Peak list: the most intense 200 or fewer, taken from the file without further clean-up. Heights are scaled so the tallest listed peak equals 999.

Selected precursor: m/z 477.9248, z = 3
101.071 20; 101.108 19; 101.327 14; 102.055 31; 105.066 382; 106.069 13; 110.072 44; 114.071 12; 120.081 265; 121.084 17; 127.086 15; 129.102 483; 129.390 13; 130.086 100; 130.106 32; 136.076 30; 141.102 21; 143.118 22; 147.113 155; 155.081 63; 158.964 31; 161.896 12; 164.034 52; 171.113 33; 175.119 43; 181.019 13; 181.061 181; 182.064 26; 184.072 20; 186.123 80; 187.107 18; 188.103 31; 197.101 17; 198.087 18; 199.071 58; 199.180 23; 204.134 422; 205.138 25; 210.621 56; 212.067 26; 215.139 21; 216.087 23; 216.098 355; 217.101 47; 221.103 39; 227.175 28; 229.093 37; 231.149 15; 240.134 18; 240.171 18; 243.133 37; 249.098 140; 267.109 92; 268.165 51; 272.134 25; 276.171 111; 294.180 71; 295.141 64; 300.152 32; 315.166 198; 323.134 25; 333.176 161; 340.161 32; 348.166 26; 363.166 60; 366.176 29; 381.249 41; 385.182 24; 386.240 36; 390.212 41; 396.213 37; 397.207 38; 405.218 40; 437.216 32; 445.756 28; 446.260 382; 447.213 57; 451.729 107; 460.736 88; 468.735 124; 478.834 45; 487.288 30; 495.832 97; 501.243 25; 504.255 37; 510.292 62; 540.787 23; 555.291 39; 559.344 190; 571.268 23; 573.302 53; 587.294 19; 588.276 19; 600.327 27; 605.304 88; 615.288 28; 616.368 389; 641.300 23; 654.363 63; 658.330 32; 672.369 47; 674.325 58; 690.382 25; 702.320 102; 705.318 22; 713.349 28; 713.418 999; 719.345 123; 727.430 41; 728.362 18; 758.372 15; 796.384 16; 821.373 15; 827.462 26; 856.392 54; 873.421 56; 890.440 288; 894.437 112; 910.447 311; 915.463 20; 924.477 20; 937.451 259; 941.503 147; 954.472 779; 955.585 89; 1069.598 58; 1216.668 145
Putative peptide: SQFKNNPGILEGK
Estimated confidence: 99%
Mods: none
Monoisotopic mass: 1430.7518 Da
Taxon: Candidatus Nitrosocaldus
Neutral mass: 1430.753 Da
Stretches of unproven order: S1-Q2
Annotated peaks: {"101.071": "immonium Q", "101.108": "immonium K", "102.055": "immonium E", "120.081": "immonium F", "121.084": "immonium F M+1", "127.086": "internal-PG-CO", "129.102": "y1-H2O", "130.086": "y1-NH3", "130.106": "y1-H2O M+1", "143.118": "internal-GI-CO", "147.113": "y1", "155.081": "internal-PG", "171.113": "internal-GI", "186.123": "y2-H2O", "187.107": "y2-NH3", "188.103": "a2", "198.087": "b2-H2O", "199.071": "b2-NH3", "199.180": "internal-IL-CO", "204.134": "y2", "205.138": "y2 M+1", "215.139": "internal-LE-CO", "216.098": "b2", "217.101": "b2 M+1", "227.175": "internal-IL", "229.093": "internal-NN", "243.133": "internal-LE", "268.165": "internal-PGI", "276.171": "internal-FK", "300.152": "internal-LEG", "315.166": "y3-H2O", "333.176": "y3", "363.166": "b3", "381.249": "internal-PGIL", "390.212": "internal-FKN", "437.216": "b8^2+", "446.260": "y4", "504.255": "internal-FKNN", "510.292": "internal-PGILE", "559.344": "y5", "587.294": "b5-H2O", "588.276": "b5-NH3", "600.327": "y11-NH3^2+", "605.304": "b5", "616.368": "y6", "702.320": "b6-NH3", "713.418": "y7", "719.345": "b6", "827.462": "y8", "856.392": "b8-NH3", "873.421": "b8", "924.477": "y9-NH3", "941.503": "y9", "1069.598": "y10", "1216.668": "y11"}

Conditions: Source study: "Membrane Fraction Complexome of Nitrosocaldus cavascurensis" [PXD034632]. The sample was taken from Candidatus Nitrosocaldus cavascurensis. Recorded for this sample: material: cell membrane fraction; medium: freshwater medium with 1 mM ammonium chloride and 1 mM pyruvate; setting: bioreactor batch culture at 68 °C, pH 7.0; extract: n-dodecyl-beta-D-maltoside solubilized membrane proteins, blue-native PAGE gel bands. Protein digestion was performed with trypsin. Instrument | Q Exactive HF. Multiply charged fragments may be listed at their singly charged m/z, since the data were charge-deconvoluted.